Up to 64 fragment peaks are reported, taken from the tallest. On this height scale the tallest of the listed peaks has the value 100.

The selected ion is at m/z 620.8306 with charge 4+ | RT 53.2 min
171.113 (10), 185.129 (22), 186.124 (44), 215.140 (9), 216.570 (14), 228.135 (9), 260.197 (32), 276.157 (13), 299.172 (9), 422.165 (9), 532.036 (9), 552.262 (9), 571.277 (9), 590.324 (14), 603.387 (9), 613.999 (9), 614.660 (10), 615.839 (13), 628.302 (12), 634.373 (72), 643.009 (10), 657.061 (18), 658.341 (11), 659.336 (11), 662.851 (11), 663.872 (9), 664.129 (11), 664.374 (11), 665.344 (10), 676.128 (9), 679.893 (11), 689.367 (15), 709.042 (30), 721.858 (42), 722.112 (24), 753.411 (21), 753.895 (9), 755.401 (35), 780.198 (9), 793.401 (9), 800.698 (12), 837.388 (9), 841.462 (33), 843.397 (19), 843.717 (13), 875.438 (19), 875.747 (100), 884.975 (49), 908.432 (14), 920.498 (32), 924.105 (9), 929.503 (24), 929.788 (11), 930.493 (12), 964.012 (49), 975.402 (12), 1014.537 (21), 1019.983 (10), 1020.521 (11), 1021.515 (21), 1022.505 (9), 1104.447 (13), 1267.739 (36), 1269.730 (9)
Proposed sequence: AINGPTSASGDEIPKLPRTLGEEK
Estimated probability: 90%
Modifications: none
Elemental formula: C106H178N30O38
Theoretical neutral mass: 2479.2918 Da
Error: +0.6 ppm
Intensity explained: 36%
Order not shown by the fragments: A1-I2, G10-I13, P14-L16, P17-E22, E23-K24
Marked peaks: b2 at 185.129; y2 at 276.157; b3 at 299.172; y16+++ at 590.324; y17+++ at 613.999; y11++ at 634.373; y18+++ at 643.009; y6-H2O at 658.341; y20+++ at 709.042; y15++ at 841.462; y16++ at 884.975; y17++ at 920.498; y8 at 929.503; y18++ at 964.012; y19++ at 1014.537; y11 at 1267.739

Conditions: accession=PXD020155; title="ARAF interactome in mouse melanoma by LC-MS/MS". Taxon: Mus musculus. Experimental condition: strain: NRAS-mutated mouse melanoma cells; material: cultured melanoma cells; medium: HAM F-12 with 10% fetal bovine serum; extract: anti-ARAF immunoprecipitation, on-bead tryptic digest. The proteins were cleaved with trypsin. Run on Q Exactive HF-X, fragmented with HCD.